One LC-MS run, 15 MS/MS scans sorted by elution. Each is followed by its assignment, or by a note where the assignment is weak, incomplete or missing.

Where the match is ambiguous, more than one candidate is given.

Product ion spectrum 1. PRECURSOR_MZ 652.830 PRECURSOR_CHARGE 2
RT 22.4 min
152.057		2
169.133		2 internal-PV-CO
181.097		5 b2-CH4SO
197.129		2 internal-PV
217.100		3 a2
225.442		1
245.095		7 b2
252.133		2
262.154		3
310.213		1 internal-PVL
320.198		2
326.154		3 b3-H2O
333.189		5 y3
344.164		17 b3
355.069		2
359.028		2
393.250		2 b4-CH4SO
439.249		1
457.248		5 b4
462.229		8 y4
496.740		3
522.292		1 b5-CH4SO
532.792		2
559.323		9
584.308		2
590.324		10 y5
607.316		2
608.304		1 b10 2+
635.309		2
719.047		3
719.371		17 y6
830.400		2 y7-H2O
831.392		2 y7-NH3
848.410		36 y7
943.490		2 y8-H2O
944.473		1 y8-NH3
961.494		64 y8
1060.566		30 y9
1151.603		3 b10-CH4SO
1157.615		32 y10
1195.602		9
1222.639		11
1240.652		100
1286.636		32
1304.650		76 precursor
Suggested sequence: M[+15.9949]PVLEEKERSA
Assignment confidence: 99%
Molecular formula: C54H93N15O20S
Theoretical neutral mass: 1303.6442 Da
Explained intensity: 64%
Taxon: Homo sapiens
Order not shown by the fragments: R9-S10

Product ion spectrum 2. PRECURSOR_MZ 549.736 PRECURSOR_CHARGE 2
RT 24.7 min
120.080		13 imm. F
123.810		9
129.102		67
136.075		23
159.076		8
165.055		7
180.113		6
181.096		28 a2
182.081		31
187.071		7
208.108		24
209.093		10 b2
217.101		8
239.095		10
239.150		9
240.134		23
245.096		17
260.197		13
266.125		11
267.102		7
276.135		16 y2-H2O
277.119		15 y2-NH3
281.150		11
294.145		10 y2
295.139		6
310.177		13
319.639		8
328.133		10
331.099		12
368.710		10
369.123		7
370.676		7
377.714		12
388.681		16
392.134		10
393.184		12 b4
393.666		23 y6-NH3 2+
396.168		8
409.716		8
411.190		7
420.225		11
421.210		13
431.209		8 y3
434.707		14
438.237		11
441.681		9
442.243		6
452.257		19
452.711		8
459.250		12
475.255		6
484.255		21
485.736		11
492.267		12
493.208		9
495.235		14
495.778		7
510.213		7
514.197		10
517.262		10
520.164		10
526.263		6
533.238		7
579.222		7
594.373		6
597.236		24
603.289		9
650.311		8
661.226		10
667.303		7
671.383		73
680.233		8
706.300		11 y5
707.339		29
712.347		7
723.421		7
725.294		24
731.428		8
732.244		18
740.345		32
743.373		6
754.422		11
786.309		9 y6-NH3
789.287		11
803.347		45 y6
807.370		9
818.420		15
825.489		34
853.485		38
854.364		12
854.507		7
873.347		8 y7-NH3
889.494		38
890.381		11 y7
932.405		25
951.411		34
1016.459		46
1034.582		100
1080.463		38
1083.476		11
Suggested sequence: [-17.0265]-QPSPM[+15.9949]QHQF
Assignment confidence: 65%

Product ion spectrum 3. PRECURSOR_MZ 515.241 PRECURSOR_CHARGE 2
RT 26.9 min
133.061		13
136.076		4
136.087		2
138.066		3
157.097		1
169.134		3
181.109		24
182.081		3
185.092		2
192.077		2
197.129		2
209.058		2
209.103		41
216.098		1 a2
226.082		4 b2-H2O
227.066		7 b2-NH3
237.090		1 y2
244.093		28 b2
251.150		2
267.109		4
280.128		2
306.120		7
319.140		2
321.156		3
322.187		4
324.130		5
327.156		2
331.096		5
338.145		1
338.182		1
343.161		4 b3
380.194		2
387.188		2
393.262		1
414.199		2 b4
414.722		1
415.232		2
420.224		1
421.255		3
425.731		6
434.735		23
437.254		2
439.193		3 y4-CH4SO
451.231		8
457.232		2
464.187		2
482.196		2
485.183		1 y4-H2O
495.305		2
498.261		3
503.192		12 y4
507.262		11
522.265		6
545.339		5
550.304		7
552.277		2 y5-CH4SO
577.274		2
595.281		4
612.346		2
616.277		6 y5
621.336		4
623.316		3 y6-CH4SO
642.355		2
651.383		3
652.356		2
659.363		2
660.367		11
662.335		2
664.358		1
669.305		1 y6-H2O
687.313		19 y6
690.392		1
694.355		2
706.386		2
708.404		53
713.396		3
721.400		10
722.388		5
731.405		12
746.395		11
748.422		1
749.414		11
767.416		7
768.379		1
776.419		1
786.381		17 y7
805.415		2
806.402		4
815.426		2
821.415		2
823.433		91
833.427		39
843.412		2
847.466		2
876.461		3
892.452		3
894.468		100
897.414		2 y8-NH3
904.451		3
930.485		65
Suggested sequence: DQVAIHEAM[+15.9949]
Assignment confidence: 90%
Molecular formula: C42H68N12O16S
Theoretical neutral mass: 1028.4597 Da
Explained intensity: 14%
Taxon: Homo sapiens
Order not shown by the fragments: D1-Q2, H6-E7, A8-M9

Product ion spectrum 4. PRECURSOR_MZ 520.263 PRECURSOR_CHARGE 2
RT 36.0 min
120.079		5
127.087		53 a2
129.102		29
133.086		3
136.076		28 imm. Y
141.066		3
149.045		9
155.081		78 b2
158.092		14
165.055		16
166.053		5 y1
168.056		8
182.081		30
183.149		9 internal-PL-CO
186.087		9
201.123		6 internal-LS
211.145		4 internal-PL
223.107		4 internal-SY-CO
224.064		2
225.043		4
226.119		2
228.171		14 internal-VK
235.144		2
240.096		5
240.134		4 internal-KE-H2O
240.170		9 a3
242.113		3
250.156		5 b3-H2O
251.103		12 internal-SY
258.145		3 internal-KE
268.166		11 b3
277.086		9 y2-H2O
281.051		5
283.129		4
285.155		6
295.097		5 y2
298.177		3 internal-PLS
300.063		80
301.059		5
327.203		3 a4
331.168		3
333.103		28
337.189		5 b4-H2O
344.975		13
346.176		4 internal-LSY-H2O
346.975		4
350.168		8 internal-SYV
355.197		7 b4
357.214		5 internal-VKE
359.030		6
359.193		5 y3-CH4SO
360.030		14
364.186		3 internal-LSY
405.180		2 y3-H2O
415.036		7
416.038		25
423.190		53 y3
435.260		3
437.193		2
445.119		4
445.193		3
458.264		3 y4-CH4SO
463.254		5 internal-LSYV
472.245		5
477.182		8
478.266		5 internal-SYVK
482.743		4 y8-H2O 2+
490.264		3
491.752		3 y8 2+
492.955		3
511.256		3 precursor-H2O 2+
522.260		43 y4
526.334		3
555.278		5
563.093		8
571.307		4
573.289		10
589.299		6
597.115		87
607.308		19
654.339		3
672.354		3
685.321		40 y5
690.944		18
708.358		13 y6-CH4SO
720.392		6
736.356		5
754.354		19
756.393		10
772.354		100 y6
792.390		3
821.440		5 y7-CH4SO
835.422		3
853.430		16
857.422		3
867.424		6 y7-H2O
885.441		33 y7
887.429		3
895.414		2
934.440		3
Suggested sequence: GPLSYVKEM[+15.9949]
Assignment confidence: 99%
Molecular formula: C46H74N10O15S
Theoretical neutral mass: 1038.5056 Da
Explained intensity: 50%
Taxon: Homo sapiens
Order not shown by the fragments: none
Further peaks fit a co-eluting peptide: NAVKLDDTY (2+, m/z 519.76): y1 182.08, b2 186.09, y2 283.13, b3 285.16, b5 526.33, b7 756.39, y7 853.43

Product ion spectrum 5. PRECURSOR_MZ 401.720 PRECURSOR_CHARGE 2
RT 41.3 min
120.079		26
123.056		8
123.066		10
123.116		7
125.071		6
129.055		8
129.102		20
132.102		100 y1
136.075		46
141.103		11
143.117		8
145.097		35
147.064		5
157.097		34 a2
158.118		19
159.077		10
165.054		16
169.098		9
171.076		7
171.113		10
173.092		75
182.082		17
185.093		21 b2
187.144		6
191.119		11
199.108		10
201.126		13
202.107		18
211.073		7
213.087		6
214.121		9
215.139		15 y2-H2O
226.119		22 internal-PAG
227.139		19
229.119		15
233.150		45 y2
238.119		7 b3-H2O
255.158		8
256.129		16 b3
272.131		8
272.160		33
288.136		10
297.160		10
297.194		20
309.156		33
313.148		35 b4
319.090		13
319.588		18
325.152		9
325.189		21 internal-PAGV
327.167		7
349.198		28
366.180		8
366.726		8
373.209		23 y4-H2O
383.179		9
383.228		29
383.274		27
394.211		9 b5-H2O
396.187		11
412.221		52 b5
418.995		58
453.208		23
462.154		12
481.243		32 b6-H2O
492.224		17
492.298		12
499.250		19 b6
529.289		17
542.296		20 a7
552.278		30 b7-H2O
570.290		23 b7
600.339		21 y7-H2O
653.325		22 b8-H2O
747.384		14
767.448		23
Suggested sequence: SPAGVSATL
Assignment confidence: 99%
Molecular formula: C34H59N9O13
Theoretical neutral mass: 801.4232 Da
Explained intensity: 38%
Taxon: Homo sapiens
Order not shown by the fragments: S1-P2

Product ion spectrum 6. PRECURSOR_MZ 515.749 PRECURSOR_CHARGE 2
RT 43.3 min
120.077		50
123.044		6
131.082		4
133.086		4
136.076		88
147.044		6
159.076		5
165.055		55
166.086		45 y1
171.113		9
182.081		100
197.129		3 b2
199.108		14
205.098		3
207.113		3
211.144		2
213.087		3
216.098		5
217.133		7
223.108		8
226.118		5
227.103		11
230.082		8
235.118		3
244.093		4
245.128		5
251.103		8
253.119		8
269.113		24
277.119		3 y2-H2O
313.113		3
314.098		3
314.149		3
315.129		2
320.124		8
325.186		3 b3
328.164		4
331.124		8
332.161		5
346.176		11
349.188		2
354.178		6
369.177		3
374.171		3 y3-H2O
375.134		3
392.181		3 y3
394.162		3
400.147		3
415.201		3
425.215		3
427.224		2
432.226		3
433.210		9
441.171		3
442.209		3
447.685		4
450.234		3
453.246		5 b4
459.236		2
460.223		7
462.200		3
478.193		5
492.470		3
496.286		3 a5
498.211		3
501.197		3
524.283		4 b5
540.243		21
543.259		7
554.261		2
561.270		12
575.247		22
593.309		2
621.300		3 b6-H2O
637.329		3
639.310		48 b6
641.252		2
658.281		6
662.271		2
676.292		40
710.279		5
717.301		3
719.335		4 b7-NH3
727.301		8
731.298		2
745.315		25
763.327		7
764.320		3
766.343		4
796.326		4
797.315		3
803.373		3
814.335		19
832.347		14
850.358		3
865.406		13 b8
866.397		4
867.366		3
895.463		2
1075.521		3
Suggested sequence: VPQQADPEF
Assignment confidence: 90%
Molecular formula: C46H67N11O16
Theoretical neutral mass: 1029.4767 Da
Explained intensity: 15%
Taxon: Homo sapiens
Order not shown by the fragments: V1-P2, P7-E8
Further peaks fit a co-eluting peptide: TPFSQDSSY (2+, m/z 516.22): y1 182.08, b2 199.11, y2 269.11, b3 346.18, b4 433.21, b5 561.27, b6 676.29, b7 763.33, b8 850.36

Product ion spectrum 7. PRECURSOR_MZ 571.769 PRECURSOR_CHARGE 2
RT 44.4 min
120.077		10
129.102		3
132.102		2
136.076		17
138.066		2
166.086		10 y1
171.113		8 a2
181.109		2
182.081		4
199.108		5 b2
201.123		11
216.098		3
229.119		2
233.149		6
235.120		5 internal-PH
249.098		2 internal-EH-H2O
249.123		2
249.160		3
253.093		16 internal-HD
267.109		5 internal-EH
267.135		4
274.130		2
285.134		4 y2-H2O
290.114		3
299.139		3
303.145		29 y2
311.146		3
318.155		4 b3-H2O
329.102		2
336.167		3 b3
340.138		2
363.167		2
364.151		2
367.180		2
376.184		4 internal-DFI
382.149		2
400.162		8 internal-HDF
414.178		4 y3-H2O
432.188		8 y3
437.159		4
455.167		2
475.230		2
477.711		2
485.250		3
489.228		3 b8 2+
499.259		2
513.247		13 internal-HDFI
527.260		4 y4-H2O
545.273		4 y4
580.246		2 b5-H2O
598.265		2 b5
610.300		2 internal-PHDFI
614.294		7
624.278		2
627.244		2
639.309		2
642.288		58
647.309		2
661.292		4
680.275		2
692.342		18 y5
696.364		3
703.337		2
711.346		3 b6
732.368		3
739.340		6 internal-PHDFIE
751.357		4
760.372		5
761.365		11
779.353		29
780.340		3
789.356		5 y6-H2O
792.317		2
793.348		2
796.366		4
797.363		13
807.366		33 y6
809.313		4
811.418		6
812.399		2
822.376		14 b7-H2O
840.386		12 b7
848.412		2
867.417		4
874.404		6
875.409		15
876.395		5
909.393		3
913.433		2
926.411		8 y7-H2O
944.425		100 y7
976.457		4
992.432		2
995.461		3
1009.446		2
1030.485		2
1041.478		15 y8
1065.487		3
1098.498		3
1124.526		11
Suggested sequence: TPHDFIEHF
Assignment confidence: 99%
Molecular formula: C54H71N13O15
Theoretical neutral mass: 1141.5193 Da
Explained intensity: 51%
Taxon: Homo sapiens
Order not shown by the fragments: none

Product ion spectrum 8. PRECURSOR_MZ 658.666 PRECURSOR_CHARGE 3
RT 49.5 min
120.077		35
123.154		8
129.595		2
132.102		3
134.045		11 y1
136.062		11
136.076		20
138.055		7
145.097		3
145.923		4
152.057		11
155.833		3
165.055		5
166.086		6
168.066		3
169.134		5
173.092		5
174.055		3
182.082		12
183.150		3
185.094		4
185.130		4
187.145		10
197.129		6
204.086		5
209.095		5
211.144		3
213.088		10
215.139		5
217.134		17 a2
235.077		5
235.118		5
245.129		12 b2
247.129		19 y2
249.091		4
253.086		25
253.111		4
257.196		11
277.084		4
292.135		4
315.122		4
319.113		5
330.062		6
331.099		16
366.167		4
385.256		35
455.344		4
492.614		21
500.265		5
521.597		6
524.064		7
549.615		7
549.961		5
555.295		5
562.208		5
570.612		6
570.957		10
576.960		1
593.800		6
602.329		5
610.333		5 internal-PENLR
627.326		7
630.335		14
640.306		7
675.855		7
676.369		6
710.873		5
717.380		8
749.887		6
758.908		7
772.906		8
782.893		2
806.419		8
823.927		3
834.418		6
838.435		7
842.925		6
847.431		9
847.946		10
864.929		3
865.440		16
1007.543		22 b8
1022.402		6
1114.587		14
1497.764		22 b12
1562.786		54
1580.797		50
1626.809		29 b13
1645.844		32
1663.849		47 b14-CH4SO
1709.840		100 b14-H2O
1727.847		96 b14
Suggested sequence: FPENLRHLKNTM[+15.9949]ETID
Assignment confidence: 90%
Molecular formula: C85H136N24O28S
Theoretical neutral mass: 1972.9677 Da
Explained intensity: 34%
Taxon: Homo sapiens
Order not shown by the fragments: F1-P2, E3-L8, K9-M12

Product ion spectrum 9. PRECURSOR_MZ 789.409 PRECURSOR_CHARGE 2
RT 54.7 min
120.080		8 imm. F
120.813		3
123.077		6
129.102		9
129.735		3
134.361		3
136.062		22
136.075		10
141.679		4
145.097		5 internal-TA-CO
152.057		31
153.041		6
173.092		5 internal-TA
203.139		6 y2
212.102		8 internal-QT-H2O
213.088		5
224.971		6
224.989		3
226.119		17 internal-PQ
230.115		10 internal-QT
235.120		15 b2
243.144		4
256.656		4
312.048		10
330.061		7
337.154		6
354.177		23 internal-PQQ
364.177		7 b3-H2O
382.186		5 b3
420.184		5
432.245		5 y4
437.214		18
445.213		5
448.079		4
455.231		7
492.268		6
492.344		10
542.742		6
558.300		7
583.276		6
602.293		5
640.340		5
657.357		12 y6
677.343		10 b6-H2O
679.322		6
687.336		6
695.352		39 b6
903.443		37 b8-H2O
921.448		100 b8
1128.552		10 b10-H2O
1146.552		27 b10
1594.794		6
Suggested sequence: HPFAELPEPQQTAL
Assignment confidence: 90%
Molecular formula: C72H108N18O22
Theoretical neutral mass: 1576.7886 Da
Explained intensity: 59%
Taxon: Homo sapiens
Order not shown by the fragments: H1-P2, A4-L6, P7-E8, P9-Q10, Q11-T12, A13-L14

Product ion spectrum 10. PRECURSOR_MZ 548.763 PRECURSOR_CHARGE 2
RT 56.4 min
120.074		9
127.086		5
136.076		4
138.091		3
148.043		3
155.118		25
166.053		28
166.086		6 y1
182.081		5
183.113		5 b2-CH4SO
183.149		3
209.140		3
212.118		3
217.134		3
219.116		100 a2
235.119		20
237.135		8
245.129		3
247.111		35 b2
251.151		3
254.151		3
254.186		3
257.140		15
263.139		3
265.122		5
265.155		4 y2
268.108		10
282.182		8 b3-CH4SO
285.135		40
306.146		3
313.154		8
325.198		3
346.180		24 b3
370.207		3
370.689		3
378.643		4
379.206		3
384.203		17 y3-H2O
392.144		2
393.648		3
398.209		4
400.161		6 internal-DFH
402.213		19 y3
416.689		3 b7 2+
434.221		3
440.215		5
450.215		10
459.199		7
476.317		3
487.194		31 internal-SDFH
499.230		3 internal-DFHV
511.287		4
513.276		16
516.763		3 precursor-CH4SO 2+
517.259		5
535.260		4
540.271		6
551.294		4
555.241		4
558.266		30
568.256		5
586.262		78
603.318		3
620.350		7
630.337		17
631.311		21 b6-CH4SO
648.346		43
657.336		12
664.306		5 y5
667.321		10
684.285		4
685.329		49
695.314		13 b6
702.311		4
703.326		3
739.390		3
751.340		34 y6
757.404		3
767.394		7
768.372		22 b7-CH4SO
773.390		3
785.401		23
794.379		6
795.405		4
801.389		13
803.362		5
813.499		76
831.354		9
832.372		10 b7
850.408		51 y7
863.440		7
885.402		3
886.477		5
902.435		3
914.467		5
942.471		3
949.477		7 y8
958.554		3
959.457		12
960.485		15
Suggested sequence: M[+15.9949]VVSDFHVF
Assignment confidence: 99%
Molecular formula: C51H73N11O14S
Theoretical neutral mass: 1095.5059 Da
Explained intensity: 35%
Taxon: Homo sapiens
Order not shown by the fragments: D5-F6

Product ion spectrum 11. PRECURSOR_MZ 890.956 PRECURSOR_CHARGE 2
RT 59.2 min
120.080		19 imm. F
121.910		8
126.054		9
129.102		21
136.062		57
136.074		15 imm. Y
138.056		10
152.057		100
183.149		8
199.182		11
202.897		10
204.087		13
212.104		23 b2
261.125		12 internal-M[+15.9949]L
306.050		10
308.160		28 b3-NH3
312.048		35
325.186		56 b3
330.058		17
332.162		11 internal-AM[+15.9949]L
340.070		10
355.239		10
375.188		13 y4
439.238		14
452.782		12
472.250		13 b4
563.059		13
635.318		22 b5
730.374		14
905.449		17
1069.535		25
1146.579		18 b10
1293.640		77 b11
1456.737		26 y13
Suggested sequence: NPIFYKPNTAM[+15.9949]LLGDA
Assignment confidence: 90%
Molecular formula: C81H125N19O24S
Theoretical neutral mass: 1779.8866 Da
Explained intensity: 44%
Taxon: Homo sapiens
Order not shown by the fragments: N1-P2, K6-A10, L13-A16

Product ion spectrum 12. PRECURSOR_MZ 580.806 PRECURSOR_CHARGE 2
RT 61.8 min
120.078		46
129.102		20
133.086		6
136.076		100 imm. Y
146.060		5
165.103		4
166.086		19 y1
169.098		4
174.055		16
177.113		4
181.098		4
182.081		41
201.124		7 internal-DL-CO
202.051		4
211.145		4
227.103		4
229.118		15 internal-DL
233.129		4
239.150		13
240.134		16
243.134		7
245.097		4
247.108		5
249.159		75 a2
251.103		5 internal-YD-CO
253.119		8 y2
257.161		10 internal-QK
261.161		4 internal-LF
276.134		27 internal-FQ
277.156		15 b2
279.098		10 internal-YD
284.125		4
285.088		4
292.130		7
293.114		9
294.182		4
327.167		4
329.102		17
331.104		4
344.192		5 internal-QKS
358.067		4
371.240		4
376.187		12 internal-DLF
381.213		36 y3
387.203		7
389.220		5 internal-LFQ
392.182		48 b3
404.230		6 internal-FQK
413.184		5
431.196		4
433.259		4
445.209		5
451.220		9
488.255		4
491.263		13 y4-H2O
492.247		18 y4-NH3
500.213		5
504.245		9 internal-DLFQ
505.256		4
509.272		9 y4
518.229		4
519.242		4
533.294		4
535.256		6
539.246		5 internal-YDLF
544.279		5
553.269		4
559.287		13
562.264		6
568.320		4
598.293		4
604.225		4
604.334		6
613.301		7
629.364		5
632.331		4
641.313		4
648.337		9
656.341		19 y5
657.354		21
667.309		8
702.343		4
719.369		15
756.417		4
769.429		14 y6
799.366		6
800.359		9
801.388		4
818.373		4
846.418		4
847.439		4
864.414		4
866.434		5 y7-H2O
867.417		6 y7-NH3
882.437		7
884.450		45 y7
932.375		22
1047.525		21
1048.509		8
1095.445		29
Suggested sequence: IYDLFQKSF
Assignment confidence: 99%
Molecular formula: C57H81N11O15
Theoretical neutral mass: 1159.5914 Da
Explained intensity: 49%
Taxon: Homo sapiens
Order not shown by the fragments: I1-Y2

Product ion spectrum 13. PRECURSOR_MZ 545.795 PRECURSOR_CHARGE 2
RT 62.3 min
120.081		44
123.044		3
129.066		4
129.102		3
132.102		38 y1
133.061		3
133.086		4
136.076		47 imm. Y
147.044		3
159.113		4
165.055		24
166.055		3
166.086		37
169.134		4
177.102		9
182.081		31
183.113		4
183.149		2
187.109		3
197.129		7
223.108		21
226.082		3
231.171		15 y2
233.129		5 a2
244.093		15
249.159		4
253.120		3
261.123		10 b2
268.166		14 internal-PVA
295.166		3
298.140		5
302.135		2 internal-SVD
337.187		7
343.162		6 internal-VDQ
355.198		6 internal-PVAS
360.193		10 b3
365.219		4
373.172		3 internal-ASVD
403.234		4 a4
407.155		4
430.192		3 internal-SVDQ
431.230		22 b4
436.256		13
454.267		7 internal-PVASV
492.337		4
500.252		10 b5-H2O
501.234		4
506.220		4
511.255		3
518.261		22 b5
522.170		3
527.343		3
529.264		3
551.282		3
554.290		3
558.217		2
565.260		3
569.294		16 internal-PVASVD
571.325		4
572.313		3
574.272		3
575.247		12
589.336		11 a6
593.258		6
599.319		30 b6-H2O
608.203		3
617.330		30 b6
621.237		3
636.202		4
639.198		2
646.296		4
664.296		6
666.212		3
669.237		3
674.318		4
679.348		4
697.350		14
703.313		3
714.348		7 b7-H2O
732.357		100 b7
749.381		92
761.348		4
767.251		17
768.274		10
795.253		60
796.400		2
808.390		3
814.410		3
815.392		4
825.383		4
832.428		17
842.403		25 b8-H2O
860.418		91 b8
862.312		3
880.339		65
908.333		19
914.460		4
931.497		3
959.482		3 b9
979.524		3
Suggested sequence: YPVASVDQVL
Assignment confidence: 99%
Molecular formula: C50H79N11O16
Theoretical neutral mass: 1089.5706 Da
Explained intensity: 43%
Taxon: Homo sapiens
Order not shown by the fragments: Y1-P2

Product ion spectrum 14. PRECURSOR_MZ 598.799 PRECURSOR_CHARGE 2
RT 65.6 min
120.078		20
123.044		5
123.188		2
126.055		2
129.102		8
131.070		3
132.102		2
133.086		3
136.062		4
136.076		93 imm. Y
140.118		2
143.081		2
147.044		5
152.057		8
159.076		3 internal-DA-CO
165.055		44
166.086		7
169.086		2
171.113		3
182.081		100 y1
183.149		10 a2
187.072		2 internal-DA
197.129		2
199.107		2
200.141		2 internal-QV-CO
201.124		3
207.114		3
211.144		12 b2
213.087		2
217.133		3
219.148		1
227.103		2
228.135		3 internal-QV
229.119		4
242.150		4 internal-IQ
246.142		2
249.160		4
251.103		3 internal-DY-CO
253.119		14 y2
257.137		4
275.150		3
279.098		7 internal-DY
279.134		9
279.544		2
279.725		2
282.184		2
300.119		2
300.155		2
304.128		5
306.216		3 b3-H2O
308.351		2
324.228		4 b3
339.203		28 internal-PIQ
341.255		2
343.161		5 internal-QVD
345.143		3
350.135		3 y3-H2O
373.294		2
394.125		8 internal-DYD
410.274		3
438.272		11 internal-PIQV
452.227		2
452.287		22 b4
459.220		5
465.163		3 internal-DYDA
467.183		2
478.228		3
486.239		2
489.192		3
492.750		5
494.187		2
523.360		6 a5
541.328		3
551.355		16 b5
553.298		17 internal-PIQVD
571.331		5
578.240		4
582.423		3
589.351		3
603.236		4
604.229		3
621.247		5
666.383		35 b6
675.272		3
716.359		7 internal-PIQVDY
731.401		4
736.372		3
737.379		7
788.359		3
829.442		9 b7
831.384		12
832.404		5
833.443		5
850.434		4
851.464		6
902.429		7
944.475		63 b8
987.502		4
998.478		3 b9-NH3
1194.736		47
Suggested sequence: LPIQVDYDAY
Assignment confidence: 99%
Molecular formula: C56H81N11O18
Theoretical neutral mass: 1195.5761 Da
Explained intensity: 58%
Taxon: Homo sapiens
Order not shown by the fragments: L1-P2

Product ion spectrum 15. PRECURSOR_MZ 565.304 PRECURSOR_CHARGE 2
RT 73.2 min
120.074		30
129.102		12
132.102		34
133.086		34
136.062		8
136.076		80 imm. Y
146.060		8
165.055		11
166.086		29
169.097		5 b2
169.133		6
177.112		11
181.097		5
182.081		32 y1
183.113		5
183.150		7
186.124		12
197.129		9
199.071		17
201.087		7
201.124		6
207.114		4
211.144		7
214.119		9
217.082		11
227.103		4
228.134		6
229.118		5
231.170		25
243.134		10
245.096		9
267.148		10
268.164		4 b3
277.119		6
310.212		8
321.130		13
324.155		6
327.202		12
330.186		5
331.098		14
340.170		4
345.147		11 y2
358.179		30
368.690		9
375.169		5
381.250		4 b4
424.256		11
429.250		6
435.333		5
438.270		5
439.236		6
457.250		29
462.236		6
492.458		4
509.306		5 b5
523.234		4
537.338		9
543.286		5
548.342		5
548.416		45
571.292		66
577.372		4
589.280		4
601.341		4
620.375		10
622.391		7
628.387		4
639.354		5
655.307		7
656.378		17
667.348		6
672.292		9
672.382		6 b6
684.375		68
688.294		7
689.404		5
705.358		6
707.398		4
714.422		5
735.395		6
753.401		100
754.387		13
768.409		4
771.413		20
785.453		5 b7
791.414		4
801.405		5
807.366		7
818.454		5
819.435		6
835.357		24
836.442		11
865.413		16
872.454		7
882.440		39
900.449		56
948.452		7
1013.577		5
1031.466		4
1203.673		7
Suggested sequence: APVLQYLYY
Assignment confidence: 90%
Molecular formula: C57H80N10O14
Theoretical neutral mass: 1128.5855 Da
Explained intensity: 11%
Taxon: Homo sapiens
Order not shown by the fragments: A1-P2
Further peaks fit a co-eluting peptide: M[+15.9949]PIVNISEVL (2+, m/z 565.82): y1 132.10, y2 231.17, b2 245.10, b3 358.18, b4 457.25, b5 571.29, b6 684.38, b8 900.45

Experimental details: The origin of the sample is Homo sapiens. These are peptides measured without any protease digest. The peptides were measured on Q Exactive.